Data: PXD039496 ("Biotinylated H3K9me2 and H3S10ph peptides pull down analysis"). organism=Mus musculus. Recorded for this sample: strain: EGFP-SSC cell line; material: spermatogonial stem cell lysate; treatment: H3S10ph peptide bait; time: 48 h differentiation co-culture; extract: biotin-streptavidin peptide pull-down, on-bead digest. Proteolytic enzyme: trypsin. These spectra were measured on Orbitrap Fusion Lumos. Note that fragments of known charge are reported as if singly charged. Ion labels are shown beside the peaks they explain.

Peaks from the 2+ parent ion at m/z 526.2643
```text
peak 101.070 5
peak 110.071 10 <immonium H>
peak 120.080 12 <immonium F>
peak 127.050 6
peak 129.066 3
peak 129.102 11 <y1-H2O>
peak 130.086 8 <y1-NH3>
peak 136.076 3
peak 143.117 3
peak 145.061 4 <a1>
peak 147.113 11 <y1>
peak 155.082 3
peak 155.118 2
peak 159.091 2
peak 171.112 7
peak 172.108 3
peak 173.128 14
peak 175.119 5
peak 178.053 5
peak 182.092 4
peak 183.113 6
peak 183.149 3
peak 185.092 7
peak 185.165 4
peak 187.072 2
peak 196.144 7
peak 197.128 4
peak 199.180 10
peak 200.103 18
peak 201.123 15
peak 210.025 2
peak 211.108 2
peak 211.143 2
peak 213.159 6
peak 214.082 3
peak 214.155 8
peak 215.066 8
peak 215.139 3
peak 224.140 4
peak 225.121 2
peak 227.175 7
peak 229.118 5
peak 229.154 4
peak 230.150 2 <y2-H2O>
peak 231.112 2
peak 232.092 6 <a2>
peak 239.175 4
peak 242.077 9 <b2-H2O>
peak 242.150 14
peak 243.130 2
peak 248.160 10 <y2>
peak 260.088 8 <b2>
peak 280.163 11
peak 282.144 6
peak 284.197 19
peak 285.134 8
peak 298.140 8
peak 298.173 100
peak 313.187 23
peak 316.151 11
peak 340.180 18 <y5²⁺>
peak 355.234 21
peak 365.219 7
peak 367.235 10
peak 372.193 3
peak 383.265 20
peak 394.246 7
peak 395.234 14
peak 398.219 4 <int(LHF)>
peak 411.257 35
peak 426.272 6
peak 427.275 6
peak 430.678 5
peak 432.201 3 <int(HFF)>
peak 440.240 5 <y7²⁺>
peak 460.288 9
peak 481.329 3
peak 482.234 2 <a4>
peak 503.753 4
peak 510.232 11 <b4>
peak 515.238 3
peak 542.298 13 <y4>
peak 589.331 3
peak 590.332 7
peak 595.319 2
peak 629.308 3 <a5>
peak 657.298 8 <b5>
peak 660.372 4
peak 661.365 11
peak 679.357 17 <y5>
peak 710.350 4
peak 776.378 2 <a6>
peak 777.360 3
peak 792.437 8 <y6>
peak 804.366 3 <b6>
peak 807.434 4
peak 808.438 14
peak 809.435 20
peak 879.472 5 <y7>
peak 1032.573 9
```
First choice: [Carbamidomethyl]-DSLHFFTK
Match confidence: 80%
Close rivals: D[Carbamidomethyl]SLHFFTK (confidence 5%)